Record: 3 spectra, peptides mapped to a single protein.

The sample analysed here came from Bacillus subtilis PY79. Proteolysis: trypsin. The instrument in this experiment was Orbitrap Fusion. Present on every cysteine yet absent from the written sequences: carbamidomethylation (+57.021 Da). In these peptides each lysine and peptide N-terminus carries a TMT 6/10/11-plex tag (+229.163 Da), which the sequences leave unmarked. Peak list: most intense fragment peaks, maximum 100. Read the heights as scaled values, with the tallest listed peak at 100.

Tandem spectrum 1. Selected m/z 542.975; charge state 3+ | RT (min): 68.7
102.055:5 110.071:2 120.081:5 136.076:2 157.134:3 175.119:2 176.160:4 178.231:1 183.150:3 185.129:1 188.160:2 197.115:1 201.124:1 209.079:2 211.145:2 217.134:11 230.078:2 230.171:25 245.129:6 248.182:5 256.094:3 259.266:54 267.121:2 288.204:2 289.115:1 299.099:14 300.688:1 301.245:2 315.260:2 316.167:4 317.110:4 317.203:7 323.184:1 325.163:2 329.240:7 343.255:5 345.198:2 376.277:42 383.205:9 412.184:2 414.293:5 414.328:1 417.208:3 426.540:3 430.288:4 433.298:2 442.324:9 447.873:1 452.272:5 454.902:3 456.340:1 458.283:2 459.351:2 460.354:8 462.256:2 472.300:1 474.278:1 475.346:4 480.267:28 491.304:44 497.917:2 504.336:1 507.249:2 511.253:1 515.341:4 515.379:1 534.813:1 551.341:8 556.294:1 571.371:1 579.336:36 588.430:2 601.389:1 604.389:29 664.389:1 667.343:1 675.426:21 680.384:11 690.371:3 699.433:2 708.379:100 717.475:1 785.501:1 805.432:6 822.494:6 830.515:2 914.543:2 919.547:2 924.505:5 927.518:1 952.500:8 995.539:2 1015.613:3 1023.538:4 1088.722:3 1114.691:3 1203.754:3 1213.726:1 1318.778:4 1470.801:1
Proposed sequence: SYVEPFALDK
Chance of being right: 99%
Annotation:
- 102.06: imm. E
- 120.08: imm. F
- 136.08: imm. Y
- 157.13: int AL-CO
- 185.13: int AL
- 217.13: int PF-CO
- 230.17: cleaved tag
- 245.13: int PF
- 316.17: int PFA
- 317.20: b1
- 376.28: y1
- 452.27: a2
- 462.26: b2-H2O
- 474.28: y2-NH3
- 480.27: b2
- 491.30: y2
- 551.34: a3
- 579.34: b3
- 604.39: y3
- 675.43: y4
- 680.38: a4
- 690.37: b4-H2O
- 708.38: b4
- 805.43: b5
- 822.49: y5
- 919.55: y6
- 924.51: a6
- 952.50: b6
- 995.54: a7
- 1023.54: b7

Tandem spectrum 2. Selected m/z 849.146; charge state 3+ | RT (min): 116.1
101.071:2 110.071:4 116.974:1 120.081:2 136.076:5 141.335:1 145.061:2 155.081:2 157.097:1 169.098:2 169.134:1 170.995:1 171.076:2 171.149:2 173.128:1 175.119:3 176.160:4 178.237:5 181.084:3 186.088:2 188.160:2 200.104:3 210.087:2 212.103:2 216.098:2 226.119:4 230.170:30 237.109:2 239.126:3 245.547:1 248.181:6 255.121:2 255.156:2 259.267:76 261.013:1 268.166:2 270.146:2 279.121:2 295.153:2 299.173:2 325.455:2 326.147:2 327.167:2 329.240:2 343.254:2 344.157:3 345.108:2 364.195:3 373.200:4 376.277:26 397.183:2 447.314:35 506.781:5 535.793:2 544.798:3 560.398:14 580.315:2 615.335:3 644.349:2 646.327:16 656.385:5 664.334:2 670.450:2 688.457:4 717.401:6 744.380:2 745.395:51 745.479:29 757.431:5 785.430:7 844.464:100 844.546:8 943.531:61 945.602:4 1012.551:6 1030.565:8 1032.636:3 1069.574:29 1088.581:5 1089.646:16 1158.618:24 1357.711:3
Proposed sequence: EGETVVVSGAAGAVGSTVGQIAK
Chance of being right: 99%
Annotation:
- 101.07: imm. Q
- 145.06: int SG
- 157.10: int VG
- 186.09: int GQ
- 200.10: int GAA
- 216.10: int SGA
- 230.17: cleaved tag
- 299.17: int GQI
- 376.28: y1
- 447.31: y2
- 560.40: y3
- 646.33: b4
- 670.45: y4-H2O
- 688.46: y4
- 717.40: a5
- 745.40: b5
- 745.48: y5
- 844.46: b6
- 844.55: y6
- 943.53: b7
- 945.60: y7
- 1012.55: b8-H2O
- 1030.57: b8
- 1032.64: y8
- 1069.57: b9-H2O
- 1089.65: y9
- 1158.62: b10
- 1357.71: b13

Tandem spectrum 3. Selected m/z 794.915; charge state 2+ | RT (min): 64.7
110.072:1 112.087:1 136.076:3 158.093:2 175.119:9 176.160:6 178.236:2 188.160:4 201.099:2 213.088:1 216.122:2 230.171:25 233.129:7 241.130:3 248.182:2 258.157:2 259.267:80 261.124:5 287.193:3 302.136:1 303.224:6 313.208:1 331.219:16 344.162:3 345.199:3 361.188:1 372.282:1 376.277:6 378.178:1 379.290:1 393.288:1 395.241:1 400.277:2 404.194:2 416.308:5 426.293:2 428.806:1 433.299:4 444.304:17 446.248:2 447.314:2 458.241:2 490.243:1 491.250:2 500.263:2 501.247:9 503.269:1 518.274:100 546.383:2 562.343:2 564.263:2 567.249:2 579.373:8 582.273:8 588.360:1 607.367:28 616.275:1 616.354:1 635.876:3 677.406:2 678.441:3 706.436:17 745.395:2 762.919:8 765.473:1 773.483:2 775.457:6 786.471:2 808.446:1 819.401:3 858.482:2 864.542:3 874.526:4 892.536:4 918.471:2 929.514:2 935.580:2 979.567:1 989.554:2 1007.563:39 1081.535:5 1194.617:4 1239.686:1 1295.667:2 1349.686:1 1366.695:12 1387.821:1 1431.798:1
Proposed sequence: TLYVSVDPYM[Oxidation]R
Chance of being right: 99%
Annotation:
- 112.09: imm. R-NH3
- 136.08: imm. Y
- 158.09: y1-NH3
- 175.12: y1
- 230.17: cleaved tag
- 258.16: y2-CH4SO
- 302.14: int SVD
- 303.22: a1
- 331.22: b1
- 416.31: a2
- 426.29: b2-H2O
- 444.30: b2
- 518.27: y4-CH4SO
- 564.26: y9-H2O(2+)
- 579.37: a3
- 582.27: y4
- 607.37: b3
- 678.44: a4
- 706.44: b4
- 762.92: prec-CH4SO(2+)
- 775.46: b5-H2O
- 819.40: y7-CH4SO
- 864.54: a6
- 874.53: b6-H2O
- 892.54: b6
- 918.47: y8-CH4SO
- 979.57: a7
- 989.55: b7-H2O
- 1007.56: b7
- 1081.54: y9-CH4SO
- 1194.62: y10-CH4SO
Apparently also in the isolation window: TDGIELAVEGK/2 at m/z 795.46, with y1 376.28, y2 433.30, b2 446.25, b3 503.27, y3 562.34, b4 616.35, b5 745.40, b6 858.48, b7 929.51

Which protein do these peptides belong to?
Putative NADP-dependent oxidoreductase YfmJ (yfmJ, O34812).

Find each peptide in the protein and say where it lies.
TLYVSVDPYMR (42-52), SYVEPFALDK (60-69), EGETVVVSGAAGAVGSTVGQIAK (145-167).

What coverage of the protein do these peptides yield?
Of 339 residues, they cover 44 (13%).